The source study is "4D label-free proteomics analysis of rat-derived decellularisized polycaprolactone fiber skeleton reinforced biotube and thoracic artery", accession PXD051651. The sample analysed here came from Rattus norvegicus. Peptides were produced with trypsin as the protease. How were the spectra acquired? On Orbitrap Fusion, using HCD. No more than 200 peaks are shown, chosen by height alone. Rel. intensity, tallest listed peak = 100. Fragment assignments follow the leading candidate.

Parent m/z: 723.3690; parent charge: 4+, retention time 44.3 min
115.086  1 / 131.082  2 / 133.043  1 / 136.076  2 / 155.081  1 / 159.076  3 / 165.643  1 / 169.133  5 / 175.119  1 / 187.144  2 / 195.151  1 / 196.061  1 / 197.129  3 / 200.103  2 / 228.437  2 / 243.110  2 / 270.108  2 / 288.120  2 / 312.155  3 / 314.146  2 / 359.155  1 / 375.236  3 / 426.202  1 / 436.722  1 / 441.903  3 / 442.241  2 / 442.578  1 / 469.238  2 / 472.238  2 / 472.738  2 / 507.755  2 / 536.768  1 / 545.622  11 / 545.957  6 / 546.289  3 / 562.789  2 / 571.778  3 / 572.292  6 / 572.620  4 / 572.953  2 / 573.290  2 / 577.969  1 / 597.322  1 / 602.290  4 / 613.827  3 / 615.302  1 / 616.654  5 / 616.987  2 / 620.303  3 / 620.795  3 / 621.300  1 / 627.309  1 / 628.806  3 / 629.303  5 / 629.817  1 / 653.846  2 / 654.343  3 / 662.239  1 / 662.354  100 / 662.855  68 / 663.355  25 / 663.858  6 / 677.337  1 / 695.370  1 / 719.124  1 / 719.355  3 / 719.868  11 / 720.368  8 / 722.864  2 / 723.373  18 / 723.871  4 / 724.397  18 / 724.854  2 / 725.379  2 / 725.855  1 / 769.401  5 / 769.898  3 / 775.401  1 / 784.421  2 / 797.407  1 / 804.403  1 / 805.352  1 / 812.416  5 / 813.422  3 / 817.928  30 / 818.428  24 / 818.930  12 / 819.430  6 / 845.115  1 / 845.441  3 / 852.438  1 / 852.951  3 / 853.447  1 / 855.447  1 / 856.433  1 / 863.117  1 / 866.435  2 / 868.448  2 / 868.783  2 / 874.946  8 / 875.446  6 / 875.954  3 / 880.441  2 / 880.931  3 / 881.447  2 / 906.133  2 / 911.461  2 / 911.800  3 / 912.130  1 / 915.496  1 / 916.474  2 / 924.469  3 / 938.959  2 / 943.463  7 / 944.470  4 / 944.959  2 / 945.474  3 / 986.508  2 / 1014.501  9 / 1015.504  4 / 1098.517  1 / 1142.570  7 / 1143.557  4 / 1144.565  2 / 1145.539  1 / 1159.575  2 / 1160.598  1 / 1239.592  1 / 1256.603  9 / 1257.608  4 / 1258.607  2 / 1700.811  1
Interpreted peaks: 175.12 = y1, 375.24 = y3, 916.47 = y8, 613.83 = y11^2, 662.35 = y12^2, 441.90 = y12^3, 719.87 = y13^2, 769.40 = y14^2, 817.93 = y15^2, 545.62 = y15^3, 874.95 = y16^2, 868.45 = y24^3, 911.46 = y25^3, 159.08 = b2, 288.12 = b3, 359.16 = b4, 602.29 = b6, 812.42 = b8, 943.46 = b9, 472.24 = b9^2, 1014.50 = b10, 507.76 = b10^2, 1142.57 = b11, 571.78 = b11^2, 1256.60 = b12, 628.81 = b12^2, 677.34 = b13^2, 653.85 = y12-NH3^2, 866.44 = y16-NH3^2, 270.11 = b3-H2O, 1239.59 = b12-NH3, 131.08 = a2, 986.51 = a10, 155.08 = internal PG, 169.13 = internal PV-CO, 197.13 = internal PV, 200.10 = internal AQ, 243.11 = internal QN, 312.16 = internal PVD, 314.15 = internal AQN, 442.24 = y12^3+i, 442.58 = y12^3+2i, 545.96 = y15^3+i, 546.29 = y15^3+2i, 654.34 = y12-NH3^2+i, 662.86 = y12^2+i, 663.36 = y12^2+2i, 663.86 = y12^2+3i, 720.37 = y13^2+i, 769.90 = y14^2+i, 813.42 = b8+i, 818.43 = y15^2+i, 818.93 = y15^2+2i, 819.43 = y15^2+3i, 868.78 = y24^3+i, 875.45 = y16^2+i, 875.95 = y16^2+2i, 911.80 = y25^3+i, 912.13 = y25^3+2i, 944.47 = b9+i, 945.47 = b9+2i, 1015.50 = b10+i, 1257.61 = b12+i, 1258.61 = b12+2i
Top candidate: ASEASRPIMAQNPVDPPGRPEVTDVTR (prob. 99%)
Formula: C121H200N38O42S; Monoisotopic mass: 2889.4403 Da; Error: +2.3 ppm; Share of listed intensity explained: 74%; Bond coverage: 16 of 26; From protein: Titin (Ttn, A0A8I5ZUN3); Location: 29251-29277; Order not shown by the fragments: A1-S2, S5-R6, P7-I8, P17-R19, P20-D24, V25-T26